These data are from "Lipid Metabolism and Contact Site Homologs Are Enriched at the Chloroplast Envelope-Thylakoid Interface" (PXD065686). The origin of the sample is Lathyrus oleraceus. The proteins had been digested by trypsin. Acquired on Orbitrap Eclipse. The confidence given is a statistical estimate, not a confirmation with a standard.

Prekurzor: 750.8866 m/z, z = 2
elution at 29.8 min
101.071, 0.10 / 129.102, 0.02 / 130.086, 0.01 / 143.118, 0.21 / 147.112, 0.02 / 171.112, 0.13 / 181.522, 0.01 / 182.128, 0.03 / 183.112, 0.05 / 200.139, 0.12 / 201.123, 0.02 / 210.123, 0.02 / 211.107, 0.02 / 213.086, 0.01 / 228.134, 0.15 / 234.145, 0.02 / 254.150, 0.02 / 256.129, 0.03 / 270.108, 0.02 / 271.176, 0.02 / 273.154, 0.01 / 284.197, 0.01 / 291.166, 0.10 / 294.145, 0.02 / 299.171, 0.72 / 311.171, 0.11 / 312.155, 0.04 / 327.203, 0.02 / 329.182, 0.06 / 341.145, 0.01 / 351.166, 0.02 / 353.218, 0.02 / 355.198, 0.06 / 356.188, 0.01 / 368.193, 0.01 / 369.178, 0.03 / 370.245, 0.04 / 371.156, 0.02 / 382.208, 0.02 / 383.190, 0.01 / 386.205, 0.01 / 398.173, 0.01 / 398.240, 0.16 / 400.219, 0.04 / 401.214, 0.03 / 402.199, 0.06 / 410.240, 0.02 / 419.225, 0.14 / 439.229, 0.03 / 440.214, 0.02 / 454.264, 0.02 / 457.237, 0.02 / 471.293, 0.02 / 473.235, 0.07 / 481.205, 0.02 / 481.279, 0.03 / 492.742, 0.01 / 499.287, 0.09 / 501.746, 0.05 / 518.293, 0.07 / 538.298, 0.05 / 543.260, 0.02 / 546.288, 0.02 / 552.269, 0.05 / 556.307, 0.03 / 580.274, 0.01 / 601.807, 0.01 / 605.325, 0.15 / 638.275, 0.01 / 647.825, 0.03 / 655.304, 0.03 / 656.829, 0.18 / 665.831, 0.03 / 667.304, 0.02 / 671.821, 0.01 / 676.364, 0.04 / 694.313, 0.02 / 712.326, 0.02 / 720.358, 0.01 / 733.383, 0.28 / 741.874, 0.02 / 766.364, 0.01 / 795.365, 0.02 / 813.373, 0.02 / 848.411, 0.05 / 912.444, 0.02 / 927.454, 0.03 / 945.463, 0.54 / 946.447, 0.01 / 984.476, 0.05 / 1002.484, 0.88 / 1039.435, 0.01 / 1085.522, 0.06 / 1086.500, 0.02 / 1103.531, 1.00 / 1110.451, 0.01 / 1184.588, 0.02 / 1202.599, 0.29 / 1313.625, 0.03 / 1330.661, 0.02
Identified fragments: imm(Q) 101.071, y1-H2O 129.102, y1-NH3 130.086, a2 143.118, y1 147.112, b2 171.112, internal-VT-H2O 183.112, internal-VQ-CO 200.139, internal-VT 201.123, internal-PD 213.086, internal-VQ 228.134, y2 234.145, internal-TGP 256.129, internal-GPD 270.108, a3 271.176, y3-H2O 273.154, y3 291.166, b3 299.171, internal-QVT-H2O 311.171, internal-VQV 327.203, internal-QVT 329.182, internal-PDGA 341.145, internal-VTGP 355.198, a4 370.245, internal-TGPD 371.156, internal-QVTG 386.205, b4 398.240, y4-H2O 401.214, y4-NH3 402.199, y4 419.225, a5 471.293, y10²⁺ 473.235, b5-H2O 481.279, y11-H2O²⁺ 492.742, b5 499.287, y11²⁺ 501.746, y5 518.293, b6-H2O 538.298, y12-H2O²⁺ 543.260, y12²⁺ 552.269, b6 556.307, y13²⁺ 601.807, y6 605.325, y14-H2O²⁺ 656.829, y14²⁺ 665.831, y7 676.364, y8 733.383, prec-H2O²⁺ 741.874, y9 848.411, y10-H2O 927.454, y10 945.463, y11-H2O 984.476, y11 1002.484, y12-H2O 1085.522, y12-NH3 1086.500, y12 1103.531, y13-H2O 1184.588, y13 1202.599, y14-NH3 1313.625, y14 1330.661
Top hit: AVQVTGPDGASVQGSK
Conf.: 0.99
Could also be: none found
Modified residues: none | Monoisotopic mass: 1499.7580 Da | Matched intensity: 90% | Bond coverage: 14 of 15 | Source protein: Uncharacterized protein (KIW84_073946, A0A9D4VQJ5) | Species: Pisum sativum | Residues whose order the peaks leave open: A1-V2